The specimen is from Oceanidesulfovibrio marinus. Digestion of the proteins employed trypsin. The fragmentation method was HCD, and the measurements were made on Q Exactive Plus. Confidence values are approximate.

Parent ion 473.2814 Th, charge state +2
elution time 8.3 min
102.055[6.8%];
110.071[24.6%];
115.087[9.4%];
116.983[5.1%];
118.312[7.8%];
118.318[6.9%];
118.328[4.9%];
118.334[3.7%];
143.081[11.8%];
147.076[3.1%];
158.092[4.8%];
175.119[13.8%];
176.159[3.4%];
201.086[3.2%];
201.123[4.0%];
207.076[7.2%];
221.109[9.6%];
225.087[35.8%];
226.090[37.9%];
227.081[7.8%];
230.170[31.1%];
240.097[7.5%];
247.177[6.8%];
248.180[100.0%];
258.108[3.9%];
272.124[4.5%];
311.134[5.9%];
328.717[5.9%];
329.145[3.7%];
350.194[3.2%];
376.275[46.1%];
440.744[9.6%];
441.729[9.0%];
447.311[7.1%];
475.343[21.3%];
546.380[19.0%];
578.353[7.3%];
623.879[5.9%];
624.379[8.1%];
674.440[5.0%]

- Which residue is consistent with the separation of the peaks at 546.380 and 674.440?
  Spacing 128.060 -> glutamine (Q), residue mass 128.059.

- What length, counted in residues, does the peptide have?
  7 residues.

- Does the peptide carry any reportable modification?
  Yes, modified as follows: a TMT 6/10/11-plex tag on K7.

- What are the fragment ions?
    376.275 y(1)
  230.170 whole tag
  475.343 y(2)
  546.380 y(3)
  143.081 b(2)
  115.087 a(2)
  102.055 E immonium
  311.134 internal-AEQ-H2O
  674.440 y(4)
  272.124 b(3)
  329.145 internal-AEQ

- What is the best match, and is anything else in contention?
  AAEQAVK[TMT6plex]
Conf.: 0.99

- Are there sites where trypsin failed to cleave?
  No, none.

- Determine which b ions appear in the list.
  b2 and b3.

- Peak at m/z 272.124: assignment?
  Peak at m/z 272.124, assigned b(3): the first 3 residues (AAE), charge 1+.

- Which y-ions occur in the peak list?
  y1, y2, y3 and y4.